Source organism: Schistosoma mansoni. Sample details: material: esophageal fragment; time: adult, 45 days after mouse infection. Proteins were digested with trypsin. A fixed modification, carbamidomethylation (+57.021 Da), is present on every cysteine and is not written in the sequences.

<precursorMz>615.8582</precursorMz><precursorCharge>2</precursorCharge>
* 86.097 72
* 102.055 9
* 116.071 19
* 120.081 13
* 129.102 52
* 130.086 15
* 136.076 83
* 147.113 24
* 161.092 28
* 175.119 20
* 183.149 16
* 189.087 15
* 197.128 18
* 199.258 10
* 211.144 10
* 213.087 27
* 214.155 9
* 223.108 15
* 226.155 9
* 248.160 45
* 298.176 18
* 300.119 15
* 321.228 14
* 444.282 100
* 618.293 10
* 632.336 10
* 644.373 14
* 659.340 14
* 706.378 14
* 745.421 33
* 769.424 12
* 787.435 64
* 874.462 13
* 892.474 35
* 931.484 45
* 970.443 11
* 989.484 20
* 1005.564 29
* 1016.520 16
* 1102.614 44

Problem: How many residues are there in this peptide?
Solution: It has 11 residues.

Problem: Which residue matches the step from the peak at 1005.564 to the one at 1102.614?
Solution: The match is proline (P): gap 97.050, residue mass 97.053.

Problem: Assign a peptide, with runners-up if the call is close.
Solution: KPLSVFDPVTK
Confidence: 0.99
Alternatives: none found

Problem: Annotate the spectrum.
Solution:
y4: 444.282
imm(L/I): 86.097
b7: 787.435
y1-H2O: 129.102
y2: 248.160
y10: 1102.614
y8: 892.474
y9: 1005.564
int. DP: 213.087
y1: 147.113
int. PLS: 298.176
int. PV: 197.128
int. PL-CO: 183.149
y1-NH3: 130.086
y6: 706.378
b3-H2O: 321.228
int. PLSVFD: 659.340
imm(F): 120.081
y8-H2O: 874.462
b7-H2O: 769.424
int. PL: 211.144
b2: 226.155

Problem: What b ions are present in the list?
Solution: b2 and b7.

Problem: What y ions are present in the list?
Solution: y1, y2, y4, y6, y8, y9 and y10.

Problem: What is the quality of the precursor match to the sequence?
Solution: The computed m/z is 615.8583; the error is therefore -0.1 ppm.